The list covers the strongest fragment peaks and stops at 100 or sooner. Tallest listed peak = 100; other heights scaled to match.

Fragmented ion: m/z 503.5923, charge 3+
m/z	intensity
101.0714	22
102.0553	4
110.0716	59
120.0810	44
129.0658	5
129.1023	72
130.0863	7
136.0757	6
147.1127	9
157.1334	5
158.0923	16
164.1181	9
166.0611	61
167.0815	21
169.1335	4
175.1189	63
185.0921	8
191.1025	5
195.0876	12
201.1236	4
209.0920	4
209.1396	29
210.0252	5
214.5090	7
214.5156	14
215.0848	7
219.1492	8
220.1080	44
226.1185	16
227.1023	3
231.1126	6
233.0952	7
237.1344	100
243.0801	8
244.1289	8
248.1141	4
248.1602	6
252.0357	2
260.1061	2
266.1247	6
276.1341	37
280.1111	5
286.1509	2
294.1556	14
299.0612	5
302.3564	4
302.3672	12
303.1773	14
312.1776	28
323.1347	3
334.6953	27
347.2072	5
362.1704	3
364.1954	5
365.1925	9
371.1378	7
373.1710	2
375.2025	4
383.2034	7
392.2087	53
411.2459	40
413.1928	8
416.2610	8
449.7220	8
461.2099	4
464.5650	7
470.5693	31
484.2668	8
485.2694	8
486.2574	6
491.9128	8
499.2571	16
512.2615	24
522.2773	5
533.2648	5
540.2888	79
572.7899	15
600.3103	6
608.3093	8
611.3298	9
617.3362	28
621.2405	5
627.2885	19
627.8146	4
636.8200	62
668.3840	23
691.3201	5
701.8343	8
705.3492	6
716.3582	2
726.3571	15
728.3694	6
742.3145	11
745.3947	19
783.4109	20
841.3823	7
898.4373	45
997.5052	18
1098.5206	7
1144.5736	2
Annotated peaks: 175.1189 [y(1)], 312.1776 [y(2)], 411.2459 [y(3)], 540.2888 [y(4)], 668.3840 [y(5)], 334.6953 [y(5)++], 783.4109 [y(6)], 392.2087 [y(6)++], 898.4373 [y(7)], 449.7220 [y(7)++], 997.5052 [y(8)], 499.2571 [y(8)++], 1144.5736 [y(9)], 572.7899 [y(9)++], 608.3093 [y(10)++], 636.8200 [y(11)++], 705.3492 [y(12)++], 470.5693 [y(12)+++], 237.1344 [b(2)], 294.1556 [b(3)], 365.1925 [b(4)], 512.2615 [b(5)], 611.3298 [b(6)], 726.3571 [b(7)], 841.3823 [b(8)], 1098.5206 [b(10)], 158.0923 [y(1)-NH3], 522.2773 [y(4)-H2O], 383.2034 [y(6)-H2O++], 627.8146 [y(11)-H2O++], 209.1396 [a(2)], 484.2668 [a(5)], 101.0714 [internal GA-CO], 129.0658 [internal GA], 195.0876 [internal HG], 244.1289 [internal DK], 266.1247 [internal HGA], 276.1341 [internal GAF], 362.1704 [internal FVD], 373.1710 [internal DKE], 375.2025 [internal GAFV], 413.1928 [internal HGAF], 102.0553 [imm(E)], 110.0716 [imm(H)], 120.0810 [imm(F)]
First choice: VHGAFVDDKEVHR [almost certain, 99%]
Modifications: none | Precursor mass error: +1.3 ppm | Backbone bonds with an ion: 12 of 12 | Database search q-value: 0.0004 | Precursor neutral mass: 1507.755 Da

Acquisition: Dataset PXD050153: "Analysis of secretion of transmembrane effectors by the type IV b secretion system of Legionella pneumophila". This sample is of Legionella pneumophila origin. The peptides result from digestion with trypsin. Recorded with HCD fragmentation (instrument: Q Exactive).